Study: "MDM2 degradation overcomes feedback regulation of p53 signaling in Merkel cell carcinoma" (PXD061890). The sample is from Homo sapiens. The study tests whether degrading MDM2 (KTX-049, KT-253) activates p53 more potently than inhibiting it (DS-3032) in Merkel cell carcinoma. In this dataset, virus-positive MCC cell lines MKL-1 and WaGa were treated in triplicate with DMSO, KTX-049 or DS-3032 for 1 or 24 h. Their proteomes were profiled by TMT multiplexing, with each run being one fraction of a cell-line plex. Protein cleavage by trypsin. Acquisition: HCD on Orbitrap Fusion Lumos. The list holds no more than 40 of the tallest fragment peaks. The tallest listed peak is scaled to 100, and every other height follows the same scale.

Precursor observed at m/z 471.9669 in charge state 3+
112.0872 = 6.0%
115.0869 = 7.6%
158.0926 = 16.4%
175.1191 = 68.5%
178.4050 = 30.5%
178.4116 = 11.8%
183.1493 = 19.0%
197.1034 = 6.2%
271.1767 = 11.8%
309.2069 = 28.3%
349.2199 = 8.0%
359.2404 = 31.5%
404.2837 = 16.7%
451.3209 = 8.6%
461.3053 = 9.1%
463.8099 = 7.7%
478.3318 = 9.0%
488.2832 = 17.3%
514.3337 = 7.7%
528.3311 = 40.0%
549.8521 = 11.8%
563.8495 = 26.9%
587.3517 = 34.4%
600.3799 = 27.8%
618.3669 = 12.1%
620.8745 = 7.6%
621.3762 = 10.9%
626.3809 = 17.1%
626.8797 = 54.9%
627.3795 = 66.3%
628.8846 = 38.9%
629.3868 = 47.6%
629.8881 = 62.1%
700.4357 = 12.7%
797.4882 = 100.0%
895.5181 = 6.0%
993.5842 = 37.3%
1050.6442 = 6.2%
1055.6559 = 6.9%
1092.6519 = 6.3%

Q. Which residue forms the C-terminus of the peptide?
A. R, that is, arginine.

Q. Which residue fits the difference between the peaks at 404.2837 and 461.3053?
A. The gap amounts to 57.0216; the matching residue is glycine (G) at residue mass 57.0215.

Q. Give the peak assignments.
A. 175.12 -> y1 +R; 359.24 -> y3 +AL; 488.28 -> y4 +E; 587.35 -> y5 +V; 700.44 -> y6 +I; 797.49 -> y7 +P; 404.28 -> b1 +[+304.2071]-V; 461.31 -> b2 +G; 309.21 -> b3++ +R; 463.81 -> b6++ +PIV; 1055.66 -> b7 +E; 528.33 -> b7++; 563.85 -> b8++ +A; 158.09 -> y1-NH3; 271.18 -> y2-NH3; 993.58 -> y9-NH3; 600.38 -> b3-NH3; 349.22 -> b4-NH3++; 112.09 -> immonium R-NH3

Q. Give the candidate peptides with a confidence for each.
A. [+304.2071]-VGRPIVEALR (confident, 99%)

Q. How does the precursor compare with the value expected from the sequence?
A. The m/z should be 471.9669 in theory, so the error is 0.0 ppm.

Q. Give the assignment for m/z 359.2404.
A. m/z 359.2404 is y3: the last 3 residues (ALR), charge 1+.

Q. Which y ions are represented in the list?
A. y1, y3, y4, y5, y6 and y7.